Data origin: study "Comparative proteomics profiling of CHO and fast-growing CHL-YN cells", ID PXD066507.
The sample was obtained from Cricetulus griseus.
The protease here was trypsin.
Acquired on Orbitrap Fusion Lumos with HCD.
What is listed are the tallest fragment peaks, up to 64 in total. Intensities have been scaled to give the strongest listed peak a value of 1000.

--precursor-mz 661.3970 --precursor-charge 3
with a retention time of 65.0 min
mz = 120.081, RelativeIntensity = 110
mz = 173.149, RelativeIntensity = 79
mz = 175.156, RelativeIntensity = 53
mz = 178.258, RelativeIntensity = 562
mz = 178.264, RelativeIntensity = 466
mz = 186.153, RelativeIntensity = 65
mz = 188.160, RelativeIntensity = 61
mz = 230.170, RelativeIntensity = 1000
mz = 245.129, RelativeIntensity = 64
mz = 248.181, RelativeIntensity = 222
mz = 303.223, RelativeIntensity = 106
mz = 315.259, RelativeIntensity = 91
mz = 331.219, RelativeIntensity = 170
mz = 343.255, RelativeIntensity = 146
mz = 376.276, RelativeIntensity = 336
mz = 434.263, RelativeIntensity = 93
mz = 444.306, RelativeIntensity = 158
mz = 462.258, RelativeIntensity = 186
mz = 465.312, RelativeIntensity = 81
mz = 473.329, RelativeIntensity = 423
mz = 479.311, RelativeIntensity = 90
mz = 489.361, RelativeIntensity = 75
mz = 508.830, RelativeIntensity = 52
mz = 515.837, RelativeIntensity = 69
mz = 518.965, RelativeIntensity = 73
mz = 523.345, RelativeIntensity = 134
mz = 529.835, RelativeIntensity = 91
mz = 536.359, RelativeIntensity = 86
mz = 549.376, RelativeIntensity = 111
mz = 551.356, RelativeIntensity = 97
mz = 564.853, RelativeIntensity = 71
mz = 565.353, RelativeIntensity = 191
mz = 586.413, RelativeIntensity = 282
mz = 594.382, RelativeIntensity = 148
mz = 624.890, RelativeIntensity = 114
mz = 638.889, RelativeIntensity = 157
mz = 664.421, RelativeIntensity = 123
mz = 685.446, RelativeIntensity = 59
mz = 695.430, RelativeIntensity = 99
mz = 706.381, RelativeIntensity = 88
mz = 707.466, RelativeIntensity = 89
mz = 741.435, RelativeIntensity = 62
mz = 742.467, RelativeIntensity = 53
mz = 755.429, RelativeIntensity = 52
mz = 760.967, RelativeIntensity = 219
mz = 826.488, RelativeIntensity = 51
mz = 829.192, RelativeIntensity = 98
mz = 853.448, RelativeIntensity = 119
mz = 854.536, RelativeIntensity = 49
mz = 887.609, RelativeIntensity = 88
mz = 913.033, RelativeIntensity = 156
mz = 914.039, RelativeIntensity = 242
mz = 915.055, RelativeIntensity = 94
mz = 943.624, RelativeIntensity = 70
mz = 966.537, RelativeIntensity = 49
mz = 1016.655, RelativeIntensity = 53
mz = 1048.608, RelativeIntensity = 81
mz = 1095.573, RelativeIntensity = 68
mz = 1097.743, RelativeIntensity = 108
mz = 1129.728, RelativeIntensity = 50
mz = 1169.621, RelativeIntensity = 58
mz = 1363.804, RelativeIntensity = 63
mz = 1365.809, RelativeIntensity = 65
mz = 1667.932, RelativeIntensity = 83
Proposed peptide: (tmt)-TMPFFLEGK(tmt)PK(tmt) [near certain, 99%]
Cleavages seen: 8 of 10; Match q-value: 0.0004; Measured neutral mass: 1981.169 Da
Matched peaks: 120.081 (imm(F)), 230.170 (intact tag), 303.223 (a1), 331.219 (b1), 376.276 (y1), 434.263 (a2), 444.306 (y4++), 462.258 (b2), 473.329 (y2), 508.830 (y5++), 706.381 (b4), 755.429 (b9++), 760.967 (y9++), 826.488 (y10++), 853.448 (b5), 887.609 (y4), 966.537 (b6), 1016.655 (y5), 1095.573 (b7), 1129.728 (y6)